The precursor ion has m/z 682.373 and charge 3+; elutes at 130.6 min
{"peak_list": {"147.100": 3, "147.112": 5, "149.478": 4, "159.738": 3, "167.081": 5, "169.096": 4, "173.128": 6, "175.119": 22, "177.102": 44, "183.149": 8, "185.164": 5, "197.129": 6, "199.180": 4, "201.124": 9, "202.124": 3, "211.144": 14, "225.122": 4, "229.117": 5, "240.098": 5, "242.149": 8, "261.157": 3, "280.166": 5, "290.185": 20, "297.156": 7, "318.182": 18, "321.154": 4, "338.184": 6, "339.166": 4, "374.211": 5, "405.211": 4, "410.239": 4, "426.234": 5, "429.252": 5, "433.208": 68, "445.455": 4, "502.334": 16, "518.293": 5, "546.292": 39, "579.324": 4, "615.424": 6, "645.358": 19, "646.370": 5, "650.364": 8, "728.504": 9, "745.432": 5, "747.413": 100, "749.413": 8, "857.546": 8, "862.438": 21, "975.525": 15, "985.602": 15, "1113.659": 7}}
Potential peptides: {"(cam)-FLDLVPSLQLDPAQIYR": 0.75}
Fragment ions:
* 169.096 = int. PA
* 173.128 = int. SL-CO
* 175.119 = y1+
* 177.102 = a1+
* 197.129 = int. VP
* 201.124 = int. SL
* 229.117 = int. LD
* 242.149 = int. LQ
* 290.185 = a2+
* 297.156 = int. PAQ
* 318.182 = b2+
* 321.154 = y2-NH3+
* 338.184 = y2+
* 374.211 = y6++
* 405.211 = a3+
* 410.239 = int. PAQI
* 426.234 = int. PSLQ
* 433.208 = b3+
* 518.293 = a4+
* 546.292 = b4+
* 579.324 = y4+
* 645.358 = b5+
* 650.364 = y5+
* 747.413 = y6+
* 862.438 = y7+
* 975.525 = y8+

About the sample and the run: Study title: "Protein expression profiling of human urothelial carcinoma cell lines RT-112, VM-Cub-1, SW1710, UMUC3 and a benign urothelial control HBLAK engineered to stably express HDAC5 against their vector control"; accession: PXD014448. The biological material was derived from Homo sapiens. Experimental condition: strain: UM-UC-3; material: cultured cells; genotype: empty vector control; health: urothelial carcinoma; medium: DMEM GlutaMAX with 10% fetal calf serum. Enzyme used for proteolysis: trypsin. Acquisition details: instrument Q Exactive, fragmentation HCD.